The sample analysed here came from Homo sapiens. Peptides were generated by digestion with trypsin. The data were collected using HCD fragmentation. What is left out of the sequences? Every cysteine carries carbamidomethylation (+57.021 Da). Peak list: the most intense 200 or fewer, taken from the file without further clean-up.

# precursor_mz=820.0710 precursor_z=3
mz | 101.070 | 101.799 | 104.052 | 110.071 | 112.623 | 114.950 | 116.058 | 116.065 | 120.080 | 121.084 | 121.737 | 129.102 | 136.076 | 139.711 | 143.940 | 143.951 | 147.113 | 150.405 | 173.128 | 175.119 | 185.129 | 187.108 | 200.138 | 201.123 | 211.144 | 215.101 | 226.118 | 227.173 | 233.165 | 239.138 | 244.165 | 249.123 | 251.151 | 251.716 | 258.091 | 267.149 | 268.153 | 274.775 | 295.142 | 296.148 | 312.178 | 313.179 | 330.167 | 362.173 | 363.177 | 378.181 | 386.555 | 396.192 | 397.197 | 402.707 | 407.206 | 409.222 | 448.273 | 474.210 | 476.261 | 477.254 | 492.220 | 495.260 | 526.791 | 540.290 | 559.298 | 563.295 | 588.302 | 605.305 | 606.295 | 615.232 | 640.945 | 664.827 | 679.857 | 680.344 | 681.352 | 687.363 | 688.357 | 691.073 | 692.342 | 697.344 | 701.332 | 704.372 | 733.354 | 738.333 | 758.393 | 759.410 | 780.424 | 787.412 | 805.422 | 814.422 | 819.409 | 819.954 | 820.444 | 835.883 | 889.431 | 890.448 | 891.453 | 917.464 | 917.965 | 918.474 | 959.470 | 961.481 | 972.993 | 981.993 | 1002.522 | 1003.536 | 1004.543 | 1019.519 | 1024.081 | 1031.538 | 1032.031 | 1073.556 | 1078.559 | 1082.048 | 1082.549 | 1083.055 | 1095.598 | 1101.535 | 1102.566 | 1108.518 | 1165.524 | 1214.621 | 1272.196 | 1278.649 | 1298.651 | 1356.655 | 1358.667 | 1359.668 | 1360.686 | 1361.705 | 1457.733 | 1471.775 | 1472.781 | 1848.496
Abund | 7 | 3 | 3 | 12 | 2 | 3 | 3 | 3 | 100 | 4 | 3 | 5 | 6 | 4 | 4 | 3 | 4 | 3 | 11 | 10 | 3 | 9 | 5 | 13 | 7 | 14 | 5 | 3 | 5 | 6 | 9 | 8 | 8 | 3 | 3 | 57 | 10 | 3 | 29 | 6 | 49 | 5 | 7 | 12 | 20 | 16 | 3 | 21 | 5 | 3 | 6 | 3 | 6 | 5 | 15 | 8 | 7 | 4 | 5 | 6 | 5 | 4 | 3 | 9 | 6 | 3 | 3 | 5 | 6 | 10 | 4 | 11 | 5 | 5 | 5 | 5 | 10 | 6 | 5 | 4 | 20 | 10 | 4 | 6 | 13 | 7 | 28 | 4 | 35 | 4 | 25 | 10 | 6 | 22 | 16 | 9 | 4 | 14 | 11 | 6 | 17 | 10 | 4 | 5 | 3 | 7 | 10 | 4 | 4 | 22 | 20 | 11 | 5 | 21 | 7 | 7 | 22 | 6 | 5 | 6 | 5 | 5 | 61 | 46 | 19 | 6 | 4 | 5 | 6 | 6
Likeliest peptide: FFTVEPQHIPCVLMAFLDHR isolated at M+1 (prob. 90%)
Mods: only the fixed ones; Intensity explained: 60%; Protein match: Exportin-T (XPOT, O43592); Residues: 512-531; Species: Homo sapiens; Observed mass: 2457.191 Da (M+1 peak); Order not shown by the fragments: P6-H8, P10-C11, L17-D18
Fragment assignments:
mz,ion
120.080,Imm-F
1358.667,y11
267.149,a2
312.178,y2
1359.668,y11 iso1
295.142,b2
889.431,y7
917.464,y15++
1082.048,y18++
396.192,b3
363.177,int(PQH)
1082.549,y18++ iso1
758.393,y6
1002.522,y8
378.181,b3-H2O
917.965,y15++ iso1
476.261,int(PQHI)
201.123,int(TV)
110.071,Imm-H
972.993,y16-H2O++
687.363,y5
173.128,int(TV-CO)
1083.055,y18++ iso2
175.119,y1
268.153,a2 iso1
1032.031,y17++ iso1
918.474,y15++ iso2
251.151,int(HI)
249.123,int(FT)
477.254,b4-H2O
492.220,int(EPQH)
101.070,Imm-Q
1031.538,y17++
211.144,int(IP)
330.167,int(TVE)
1472.781,y12 iso1
296.148,b2 iso1
540.290,y4
981.993,y16++
606.295,b5-H2O
1471.775,y12
313.179,y2 iso1
226.118,int(PQ)
397.197,b3 iso1
1356.655,b11
495.260,b4
121.084,Imm-F iso1
959.470,b16++
258.091,int(PC)
104.052,Imm-M